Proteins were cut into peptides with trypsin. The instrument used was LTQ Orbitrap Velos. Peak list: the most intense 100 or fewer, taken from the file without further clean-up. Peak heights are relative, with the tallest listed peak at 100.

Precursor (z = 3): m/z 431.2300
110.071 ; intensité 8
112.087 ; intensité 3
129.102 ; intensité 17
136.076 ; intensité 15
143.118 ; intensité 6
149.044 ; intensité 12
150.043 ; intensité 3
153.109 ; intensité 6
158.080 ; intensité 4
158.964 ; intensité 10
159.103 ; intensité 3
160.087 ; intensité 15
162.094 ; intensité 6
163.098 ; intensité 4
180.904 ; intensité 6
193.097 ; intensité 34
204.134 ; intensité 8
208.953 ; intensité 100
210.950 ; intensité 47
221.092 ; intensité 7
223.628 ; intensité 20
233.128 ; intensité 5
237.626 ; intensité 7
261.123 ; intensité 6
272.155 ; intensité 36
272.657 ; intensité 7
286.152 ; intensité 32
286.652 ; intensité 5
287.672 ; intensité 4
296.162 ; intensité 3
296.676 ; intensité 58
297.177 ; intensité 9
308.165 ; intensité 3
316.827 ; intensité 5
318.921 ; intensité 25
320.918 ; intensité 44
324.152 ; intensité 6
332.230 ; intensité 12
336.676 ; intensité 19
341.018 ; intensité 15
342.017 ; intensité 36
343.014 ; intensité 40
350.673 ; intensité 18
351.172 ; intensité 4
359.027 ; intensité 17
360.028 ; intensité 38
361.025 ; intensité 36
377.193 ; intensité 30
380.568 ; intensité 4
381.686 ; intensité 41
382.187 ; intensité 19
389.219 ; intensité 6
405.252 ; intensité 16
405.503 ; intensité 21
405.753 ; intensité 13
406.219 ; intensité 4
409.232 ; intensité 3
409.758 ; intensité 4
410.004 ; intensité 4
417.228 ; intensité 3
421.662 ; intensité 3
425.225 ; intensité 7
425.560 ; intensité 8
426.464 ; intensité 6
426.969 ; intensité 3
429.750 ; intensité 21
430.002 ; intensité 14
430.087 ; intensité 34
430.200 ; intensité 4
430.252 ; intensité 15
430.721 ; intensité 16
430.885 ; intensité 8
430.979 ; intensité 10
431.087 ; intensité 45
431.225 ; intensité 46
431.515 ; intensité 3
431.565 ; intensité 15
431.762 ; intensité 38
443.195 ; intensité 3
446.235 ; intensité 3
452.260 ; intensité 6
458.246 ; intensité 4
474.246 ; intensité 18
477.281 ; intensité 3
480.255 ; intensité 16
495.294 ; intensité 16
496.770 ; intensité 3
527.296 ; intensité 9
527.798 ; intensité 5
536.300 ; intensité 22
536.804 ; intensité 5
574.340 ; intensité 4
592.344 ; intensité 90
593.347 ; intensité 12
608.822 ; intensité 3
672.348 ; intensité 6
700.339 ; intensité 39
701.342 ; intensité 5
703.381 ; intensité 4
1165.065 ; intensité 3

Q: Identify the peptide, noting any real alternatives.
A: GYRPPEPYKGK [near certain]

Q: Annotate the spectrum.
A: [(592.34, "y5"), (296.68, "y5^2"), (700.34, "b6"), (193.10, "a2"), (286.15, "b5^2"), (377.19, "b3"), (536.30, "y9^2"), (350.67, "b6^2"), (474.25, "b4"), (129.10, "y1-18"), (495.29, "y4"), (480.26, "internal RPPE"), (136.08, "immonium Y"), (332.23, "y3"), (593.35, "y5 M+1"), (297.18, "y5^2 M+1"), (527.30, "y9-18^2"), (204.13, "y2"), (425.56, "precursor-17^3"), (425.23, "precursor-18^3"), (237.63, "b4^2"), (221.09, "b2"), (672.35, "a6"), (389.22, "internal PYK"), (324.15, "internal PPE"), (527.80, "y9-18^2 M+1"), (536.80, "y9^2 M+1"), (701.34, "b6 M+1"), (286.65, "b5^2 M+1"), (703.38, "y6-18"), (458.25, "y8^2"), (351.17, "b6^2 M+1"), (608.82, "y10-18^2"), (112.09, "immonium R-17"), (477.28, "y4-18")]

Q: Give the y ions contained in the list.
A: y2, y3, y4, y5, y8 and y9.

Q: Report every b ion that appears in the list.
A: b2, b3, b4, b5 and b6.

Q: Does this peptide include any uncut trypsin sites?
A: 1 in total, after K9.